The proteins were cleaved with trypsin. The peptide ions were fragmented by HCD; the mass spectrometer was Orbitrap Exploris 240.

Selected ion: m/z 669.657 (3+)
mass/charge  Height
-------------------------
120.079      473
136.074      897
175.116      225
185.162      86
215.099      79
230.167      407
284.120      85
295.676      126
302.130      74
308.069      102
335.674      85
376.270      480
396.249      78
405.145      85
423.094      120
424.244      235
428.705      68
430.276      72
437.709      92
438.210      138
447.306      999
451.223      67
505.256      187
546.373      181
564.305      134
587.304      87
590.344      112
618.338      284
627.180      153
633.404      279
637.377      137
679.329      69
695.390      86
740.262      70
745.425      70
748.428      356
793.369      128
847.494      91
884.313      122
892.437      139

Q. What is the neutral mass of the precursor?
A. 2005.949 Da = 3 × (m/z − 1.00728).

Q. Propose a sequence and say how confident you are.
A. M(+15.99)C(+57.02)DFGISGYLVDSVAK(+229.16) 0.99

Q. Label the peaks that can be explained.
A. 376.27: y1; 447.31: y2; 546.37: y3; 633.40: y4; 748.43: y5; 847.49: y6; 308.07: b2; 423.09: b3; 627.18: b5; 740.26: b6; 884.31: b8; 430.28: y2-NH3; 215.10: internal VD; 284.12: internal VDS-H2O; 302.13: internal VDS; 120.08: Imm-F; 136.07: Imm-Y; 230.17: cleaved tag

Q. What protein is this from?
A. Dual specificity mitogen-activated protein kinase kinase 6 (Map2k6, P70236), residues 195 to 210; it is shared, with other genes numbering 2.

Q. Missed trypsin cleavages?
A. No missed sites.

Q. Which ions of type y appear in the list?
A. y1, y2, y3, y4, y5 and y6.